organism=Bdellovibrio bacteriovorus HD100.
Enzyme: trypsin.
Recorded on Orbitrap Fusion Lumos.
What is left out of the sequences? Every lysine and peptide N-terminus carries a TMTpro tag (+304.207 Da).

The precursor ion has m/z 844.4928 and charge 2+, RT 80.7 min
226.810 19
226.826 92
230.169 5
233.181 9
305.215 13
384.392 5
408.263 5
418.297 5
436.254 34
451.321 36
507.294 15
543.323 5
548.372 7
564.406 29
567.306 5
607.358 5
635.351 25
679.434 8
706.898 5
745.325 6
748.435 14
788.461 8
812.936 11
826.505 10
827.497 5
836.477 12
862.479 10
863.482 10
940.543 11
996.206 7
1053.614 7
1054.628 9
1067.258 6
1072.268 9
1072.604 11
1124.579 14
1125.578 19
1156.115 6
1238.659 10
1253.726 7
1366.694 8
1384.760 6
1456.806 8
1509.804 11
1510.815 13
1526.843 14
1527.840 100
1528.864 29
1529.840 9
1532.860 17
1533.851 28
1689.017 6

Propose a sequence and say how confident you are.
MAQLNFDLK
Estimated confidence: 90%
Close rivals: -

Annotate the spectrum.
451.321 y1, 564.406 y2, 679.434 y3, 826.505 y4, 940.543 y5, 436.254 b1, 507.294 b2, 635.351 b3, 748.435 b4, 862.479 b5, 1124.579 b7, 408.263 a1, 607.358 a3, 305.215 tag ion, 863.482 b5 isotope, 1125.578 b7 isotope

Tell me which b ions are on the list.
b1, b2, b3, b4, b5 and b7.

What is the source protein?
Adventurous gliding motility protein U (Bd2374, Q6MKL4), residues 305 to 313.